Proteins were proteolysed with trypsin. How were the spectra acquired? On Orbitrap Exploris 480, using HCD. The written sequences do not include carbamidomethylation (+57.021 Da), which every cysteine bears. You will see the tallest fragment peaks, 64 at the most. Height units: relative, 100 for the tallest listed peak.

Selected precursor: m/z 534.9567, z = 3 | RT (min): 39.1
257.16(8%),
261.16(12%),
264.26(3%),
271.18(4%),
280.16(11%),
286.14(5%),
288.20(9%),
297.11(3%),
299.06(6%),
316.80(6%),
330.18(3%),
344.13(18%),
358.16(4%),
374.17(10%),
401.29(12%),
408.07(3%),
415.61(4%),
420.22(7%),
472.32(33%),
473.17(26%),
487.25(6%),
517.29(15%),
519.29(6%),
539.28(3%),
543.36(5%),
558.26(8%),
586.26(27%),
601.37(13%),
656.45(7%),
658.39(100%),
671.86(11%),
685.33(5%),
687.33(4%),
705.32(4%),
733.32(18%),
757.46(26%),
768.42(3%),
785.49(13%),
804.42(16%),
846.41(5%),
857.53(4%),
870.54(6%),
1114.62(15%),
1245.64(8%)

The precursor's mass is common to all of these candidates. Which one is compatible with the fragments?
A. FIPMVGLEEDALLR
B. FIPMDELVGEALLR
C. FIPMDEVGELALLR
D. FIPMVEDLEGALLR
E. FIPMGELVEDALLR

It's B: FIPMDELVGEALLR.

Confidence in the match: 99%
Peak labels:
mz,ion
288.20,y2
401.29,y3
472.32,y4
601.37,y5
658.39,y6
757.46,y7
870.54,y8
1114.62,y10
1245.64,y11
671.86,y12^2
261.16,b2
733.32,b6
846.41,b7
271.18,y2-NH3
705.32,a6
344.13,int. PMD
358.16,int. DEL
473.17,int. PMDE
586.26,int. PMDEL
685.33,int. PMDELV